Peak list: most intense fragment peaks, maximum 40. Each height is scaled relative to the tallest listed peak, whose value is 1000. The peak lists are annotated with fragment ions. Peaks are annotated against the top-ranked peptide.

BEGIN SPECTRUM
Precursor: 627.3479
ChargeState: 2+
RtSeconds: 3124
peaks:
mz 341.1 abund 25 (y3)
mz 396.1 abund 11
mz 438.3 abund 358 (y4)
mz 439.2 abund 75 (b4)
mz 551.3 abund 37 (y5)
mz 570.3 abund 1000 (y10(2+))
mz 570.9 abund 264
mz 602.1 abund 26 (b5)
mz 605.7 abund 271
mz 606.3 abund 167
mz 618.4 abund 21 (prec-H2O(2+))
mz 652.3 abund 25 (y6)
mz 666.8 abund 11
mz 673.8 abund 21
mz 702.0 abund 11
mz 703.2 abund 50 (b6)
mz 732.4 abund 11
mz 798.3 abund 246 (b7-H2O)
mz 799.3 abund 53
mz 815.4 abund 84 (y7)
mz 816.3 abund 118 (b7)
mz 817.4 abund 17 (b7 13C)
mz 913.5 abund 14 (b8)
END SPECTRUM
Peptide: (carb)-APQVYTIPPPK (prob. 85%); or anything else (prob. 15%)
Chemical formula: C59H92N14O16
Precursor mass error: -0.3 ppm
Cleavages seen: 6 of 10
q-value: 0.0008
Measured neutral mass: 1252.681 Da

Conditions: The digest was prepared with trypsin. Precursors were fragmented using CID; instrument: Orbitrap Fusion. MS2 resolution: low (0.5 m/z tolerance).